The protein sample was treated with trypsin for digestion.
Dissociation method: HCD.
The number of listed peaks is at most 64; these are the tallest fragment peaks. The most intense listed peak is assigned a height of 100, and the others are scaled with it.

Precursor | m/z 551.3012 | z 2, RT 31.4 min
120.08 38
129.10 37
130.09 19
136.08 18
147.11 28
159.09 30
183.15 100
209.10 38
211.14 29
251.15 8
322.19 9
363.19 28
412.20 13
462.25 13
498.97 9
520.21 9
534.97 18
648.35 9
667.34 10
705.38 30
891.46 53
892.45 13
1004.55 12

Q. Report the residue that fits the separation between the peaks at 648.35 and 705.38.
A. With a residue mass of 57.02, glycine (G) matches the gap of 57.03.

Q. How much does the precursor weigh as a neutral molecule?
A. 1100.588 Da. Working: subtract the proton mass 1.00728 from the m/z, then multiply by 2.

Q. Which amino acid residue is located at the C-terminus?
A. K (lysine).

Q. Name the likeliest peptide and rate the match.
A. PLWGSVVTDK (confidence 99%)

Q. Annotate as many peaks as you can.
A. 129.10 is y1-H2O, 130.09 is y1-NH3, 147.11 is y1, 159.09 is imm. W, 183.15 is a2, 211.14 is b2, 363.19 is y3, 462.25 is y4, 648.35 is y6, 705.38 is y7, 891.46 is y8, 1004.55 is y9

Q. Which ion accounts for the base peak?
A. m/z 183.15 is a2: the first 2 residues (PL), charge 1+, minus CO.

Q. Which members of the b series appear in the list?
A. b2.

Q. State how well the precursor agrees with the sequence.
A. The theoretical m/z is 551.3006, which gives an error of +1.1 ppm.

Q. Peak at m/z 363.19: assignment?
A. The ion observed at m/z 363.19 is y3. It represents the last 3 residues (TDK), charge 1+.